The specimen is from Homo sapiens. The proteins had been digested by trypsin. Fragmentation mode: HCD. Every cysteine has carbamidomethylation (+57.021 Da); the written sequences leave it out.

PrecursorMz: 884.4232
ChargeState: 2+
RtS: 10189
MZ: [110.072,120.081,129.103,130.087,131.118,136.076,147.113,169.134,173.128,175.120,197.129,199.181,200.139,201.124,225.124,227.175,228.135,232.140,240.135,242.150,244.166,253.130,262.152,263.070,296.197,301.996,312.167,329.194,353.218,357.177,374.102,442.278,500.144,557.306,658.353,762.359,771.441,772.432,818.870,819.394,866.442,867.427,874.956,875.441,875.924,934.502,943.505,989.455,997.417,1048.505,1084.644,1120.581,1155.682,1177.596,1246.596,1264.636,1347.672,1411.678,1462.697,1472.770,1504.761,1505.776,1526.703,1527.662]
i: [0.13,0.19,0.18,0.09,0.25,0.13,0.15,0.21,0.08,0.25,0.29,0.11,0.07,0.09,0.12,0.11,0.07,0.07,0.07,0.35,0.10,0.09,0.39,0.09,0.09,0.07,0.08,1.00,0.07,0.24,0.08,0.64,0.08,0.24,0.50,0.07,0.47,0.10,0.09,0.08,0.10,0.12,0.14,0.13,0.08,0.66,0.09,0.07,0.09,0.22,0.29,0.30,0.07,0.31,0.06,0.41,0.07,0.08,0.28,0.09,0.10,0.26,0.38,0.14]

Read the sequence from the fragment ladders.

Precursor m/z = 884.4232, charge = 2+, neutral mass = 1766.832 Da.

Starting from water plus a proton (19.018), the y series reads from the C-terminus:
y1 175.120: +156.102 = R
y2 232.140: +57.020 = G
y3 329.194: +97.054 = P
y4 442.278: +113.084 = L/I
y5 557.306: +115.028 = D
y6 658.353: +101.047 = T
y7 771.441: +113.088 = L/I
y8 934.502: +163.061 = Y
y9 1120.581: +186.079 = W
y10 1177.596: +57.015 = G
y11 1264.636: +87.040 = S
y12 1411.678: +147.042 = M(+15.99)
y13 1526.703: +115.025 = D
Final y -> MH+: 241.14 = a gap that may be L/I + Q (this step gives no order)

For the b series, read from the N-terminus and start from a proton (1.007):
b2 242.150: +241.143 = a gap that may be L/I + Q (this step gives no order)
b3 357.177: +115.027 = D
b? 997.417: +640.240 = unidentified residues

Result: <gap 241.143>DM[Oxidation]SGWYLTDLPGR, incomplete where a mass is shown. Any L could be I.

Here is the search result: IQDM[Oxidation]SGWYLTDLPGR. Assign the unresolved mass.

Gap 241.143 -> IQ (241.143)
Whole peptide: calculated 1766.830 Da, measured 1766.832.

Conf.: near certain, 99%
What each peak is:
ion	m/z
y1	175.120
y2	232.140
y3	329.194
y4	442.278
y5	557.306
y6	658.353
y7	771.441
y8	934.502
y9	1120.581
y10	1177.596
y11	1264.636
y12	1411.678
y13	1526.703
b2	242.150
b3	357.177
b8	997.417
y3-NH3	312.167
y12-CH4SO	1347.672
y13-CH4SO	1462.697
y14-H2O 2+	818.870
b2-NH3	225.124
DM[Oxidation] internal	263.070
imm. Y	136.076